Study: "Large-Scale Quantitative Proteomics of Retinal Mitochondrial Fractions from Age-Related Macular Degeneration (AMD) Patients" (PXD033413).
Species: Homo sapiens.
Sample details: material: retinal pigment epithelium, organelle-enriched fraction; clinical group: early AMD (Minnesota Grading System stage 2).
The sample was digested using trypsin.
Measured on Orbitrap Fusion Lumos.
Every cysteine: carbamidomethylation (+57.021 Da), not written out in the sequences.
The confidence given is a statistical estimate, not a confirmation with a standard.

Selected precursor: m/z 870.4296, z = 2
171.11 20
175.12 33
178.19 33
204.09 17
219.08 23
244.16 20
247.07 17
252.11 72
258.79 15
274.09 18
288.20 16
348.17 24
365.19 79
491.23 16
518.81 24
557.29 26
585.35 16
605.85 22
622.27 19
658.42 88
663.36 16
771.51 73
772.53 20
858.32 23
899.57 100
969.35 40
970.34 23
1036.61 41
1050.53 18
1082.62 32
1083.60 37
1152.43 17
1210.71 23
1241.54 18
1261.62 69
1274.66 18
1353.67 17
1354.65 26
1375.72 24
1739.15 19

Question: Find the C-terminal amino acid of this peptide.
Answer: Residue: arginine (R).

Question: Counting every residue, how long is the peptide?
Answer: 16 residues long.

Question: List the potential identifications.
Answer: (-17.03)-QSSEDSSHQISALVLR (prob. 99%)

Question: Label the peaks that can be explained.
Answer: {"175.12": "y1", "288.20": "y2", "658.42": "y6", "771.51": "y7", "899.57": "y8", "1036.61": "y9", "518.81": "y9++", "605.85": "y11++", "663.36": "y12++", "969.35": "b9", "1152.43": "b11-NH3"}